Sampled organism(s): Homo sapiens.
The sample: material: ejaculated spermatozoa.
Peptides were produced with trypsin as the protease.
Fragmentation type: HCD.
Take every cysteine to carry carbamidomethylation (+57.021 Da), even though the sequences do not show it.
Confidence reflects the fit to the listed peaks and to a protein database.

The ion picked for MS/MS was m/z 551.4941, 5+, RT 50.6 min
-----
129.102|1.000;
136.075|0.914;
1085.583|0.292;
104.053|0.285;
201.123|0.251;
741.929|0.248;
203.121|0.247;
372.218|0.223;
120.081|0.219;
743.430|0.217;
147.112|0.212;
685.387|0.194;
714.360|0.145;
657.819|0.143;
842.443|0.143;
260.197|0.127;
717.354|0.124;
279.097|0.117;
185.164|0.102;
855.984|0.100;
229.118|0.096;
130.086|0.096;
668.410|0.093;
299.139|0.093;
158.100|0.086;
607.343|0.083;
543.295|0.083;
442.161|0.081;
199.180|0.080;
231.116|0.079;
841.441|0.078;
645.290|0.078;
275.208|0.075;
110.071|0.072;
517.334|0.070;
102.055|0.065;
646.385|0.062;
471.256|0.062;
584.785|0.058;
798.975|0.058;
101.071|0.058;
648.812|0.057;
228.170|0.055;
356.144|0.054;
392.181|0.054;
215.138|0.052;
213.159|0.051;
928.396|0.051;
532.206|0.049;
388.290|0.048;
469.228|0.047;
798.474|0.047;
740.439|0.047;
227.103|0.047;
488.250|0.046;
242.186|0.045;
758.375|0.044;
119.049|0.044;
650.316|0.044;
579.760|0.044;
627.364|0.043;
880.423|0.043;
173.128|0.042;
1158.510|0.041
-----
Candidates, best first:
1) MVKETQYYDILGVKPSASPEEIKK, probability 99%
Modified residues: none
Calculated mass: 2752.4357 Da
Error: -0.6 ppm
Intensity explained: 73%
Backbone bonds with an ion: 15 of 23
Protein: DnaJ homolog subfamily A member 4 (DNAJA4, Q8WW22)
Residues whose order the peaks leave open: M1-V2, K3-E4, T5-Q6, G12-V13, P15-S18, P19-E20
Peak assignments:
-----
129.102|1.000 [y1-18];
136.075|0.914 [immonium Y];
1085.583|0.292 [y10];
104.053|0.285 [immonium M];
201.123|0.251 [internal DI-28];
741.929|0.248 [y14^2];
203.121|0.247 [a2];
372.218|0.223 [y6^2];
120.081|0.219 [n/a];
743.430|0.217 [y6];
147.112|0.212 [y1];
685.387|0.194 [y13^2];
714.360|0.145 [n/a];
657.819|0.143 [n/a];
842.443|0.143 [n/a];
260.197|0.127 [n/a];
717.354|0.124 [b6];
279.097|0.117 [internal YD];
185.164|0.102 [n/a];
855.984|0.100 [y16^2];
229.118|0.096 [internal DI];
130.086|0.096 [y1-17];
668.410|0.093 [n/a];
299.139|0.093 [n/a];
158.100|0.086 [n/a];
607.343|0.083 [y11^2];
543.295|0.083 [y10^2];
442.161|0.081 [internal YYD];
199.180|0.080 [n/a];
231.116|0.079 [b2];
841.441|0.078 [n/a];
645.290|0.078 [n/a];
275.208|0.075 [y2];
110.071|0.072 [n/a];
517.334|0.070 [y4];
102.055|0.065 [immonium E];
646.385|0.062 [n/a];
471.256|0.062 [n/a];
584.785|0.058 [n/a];
798.975|0.058 [y15^2 iso1];
101.071|0.058 [immonium Q];
648.812|0.057 [n/a];
228.170|0.055 [internal VK];
356.144|0.054 [internal PEE];
392.181|0.054 [internal YDI];
215.138|0.052 [n/a];
213.159|0.051 [n/a];
928.396|0.051 [n/a];
532.206|0.049 [n/a];
388.290|0.048 [y3];
469.228|0.047 [internal PEEI];
798.474|0.047 [y15^2];
740.439|0.047 [n/a];
227.103|0.047 [internal PE];
488.250|0.046 [b4];
242.186|0.045 [internal IK];
758.375|0.044 [n/a];
119.049|0.044 [n/a];
650.316|0.044 [n/a];
579.760|0.044 [b9^2];
627.364|0.043 [n/a];
880.423|0.043 [b7];
173.128|0.042 [n/a];
1158.510|0.041 [b9]
-----